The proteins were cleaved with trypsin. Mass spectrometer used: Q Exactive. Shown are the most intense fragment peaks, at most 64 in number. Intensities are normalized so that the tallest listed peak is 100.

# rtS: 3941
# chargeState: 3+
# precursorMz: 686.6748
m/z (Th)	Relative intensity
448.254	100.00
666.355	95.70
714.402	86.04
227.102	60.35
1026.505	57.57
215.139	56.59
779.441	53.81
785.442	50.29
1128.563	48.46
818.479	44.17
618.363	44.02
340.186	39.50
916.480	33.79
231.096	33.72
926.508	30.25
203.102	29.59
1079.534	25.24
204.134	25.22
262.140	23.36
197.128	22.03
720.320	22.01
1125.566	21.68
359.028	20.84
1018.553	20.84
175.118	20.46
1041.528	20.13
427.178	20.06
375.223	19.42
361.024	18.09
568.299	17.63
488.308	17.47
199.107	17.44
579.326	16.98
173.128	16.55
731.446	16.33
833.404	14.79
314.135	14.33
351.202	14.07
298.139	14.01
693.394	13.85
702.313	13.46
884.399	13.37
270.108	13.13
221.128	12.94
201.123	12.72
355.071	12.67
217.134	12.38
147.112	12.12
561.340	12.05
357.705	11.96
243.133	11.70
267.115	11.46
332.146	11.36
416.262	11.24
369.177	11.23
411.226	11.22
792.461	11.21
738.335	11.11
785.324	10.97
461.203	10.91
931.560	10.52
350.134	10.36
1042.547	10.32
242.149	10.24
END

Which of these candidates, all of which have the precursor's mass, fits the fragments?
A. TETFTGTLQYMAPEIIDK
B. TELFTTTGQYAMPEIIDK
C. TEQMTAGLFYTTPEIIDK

Final answer: A, TETFTGTLQYMAPEIIDK.

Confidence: 99%
Peak identities: 147.112: y1, 203.102: a2, 231.096: b2, 262.140: y2, 298.139: internal-APE, 314.135: b3-H2O, 332.146: b3, 340.186: internal-PEI, 357.705: y6 2+, 375.223: y3, 411.226: internal-APEI, 461.203: b4-H2O, 488.308: y4, 568.299: internal-PEIID, 714.402: y6, 720.320: b7-H2O, 738.335: b7, 785.442: y7, 833.404: b8-H2O, 916.480: y8, 1079.534: y9